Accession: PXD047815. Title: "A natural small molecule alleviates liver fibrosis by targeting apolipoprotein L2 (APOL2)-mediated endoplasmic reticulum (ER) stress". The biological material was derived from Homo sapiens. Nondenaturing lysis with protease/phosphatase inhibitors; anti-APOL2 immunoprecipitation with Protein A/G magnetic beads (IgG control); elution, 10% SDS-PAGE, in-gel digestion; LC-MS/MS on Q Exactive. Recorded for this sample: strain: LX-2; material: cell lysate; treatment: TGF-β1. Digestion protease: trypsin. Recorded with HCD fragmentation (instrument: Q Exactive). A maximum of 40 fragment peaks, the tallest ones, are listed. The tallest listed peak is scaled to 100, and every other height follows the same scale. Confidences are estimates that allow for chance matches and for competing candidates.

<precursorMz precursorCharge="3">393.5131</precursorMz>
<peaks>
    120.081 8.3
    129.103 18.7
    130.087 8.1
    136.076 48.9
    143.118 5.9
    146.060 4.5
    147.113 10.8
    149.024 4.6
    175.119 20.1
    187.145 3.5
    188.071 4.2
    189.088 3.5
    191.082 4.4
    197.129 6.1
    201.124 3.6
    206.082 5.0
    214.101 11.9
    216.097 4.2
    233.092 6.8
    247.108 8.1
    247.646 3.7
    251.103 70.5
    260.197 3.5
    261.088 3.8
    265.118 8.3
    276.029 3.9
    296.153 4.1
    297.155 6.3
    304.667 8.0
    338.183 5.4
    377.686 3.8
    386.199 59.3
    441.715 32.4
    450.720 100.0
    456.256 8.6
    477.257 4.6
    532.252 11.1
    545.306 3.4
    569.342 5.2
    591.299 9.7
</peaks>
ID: DYEYNRYR (99%)
Mods: none
Formula: C52H71N15O17
Calculated monoisotopic mass: 1177.5152 Da
Share of listed intensity explained: 70%
Observed mass: 1177.517 Da
Stretches of unproven order: none
Peak identities:
* 136.076 = Imm-Y
* 175.119 = y1
* 247.646 = y3 2+
* 251.103 = a2
* 261.088 = b2-H2O
* 296.153 = y4-NH3 2+
* 304.667 = y4 2+
* 338.183 = y2
* 377.686 = y5-NH3 2+
* 386.199 = y5 2+
* 441.715 = y6-H2O 2+
* 450.720 = y6 2+
* 477.257 = y3-NH3
* 532.252 = y7 2+
* 591.299 = y4-NH3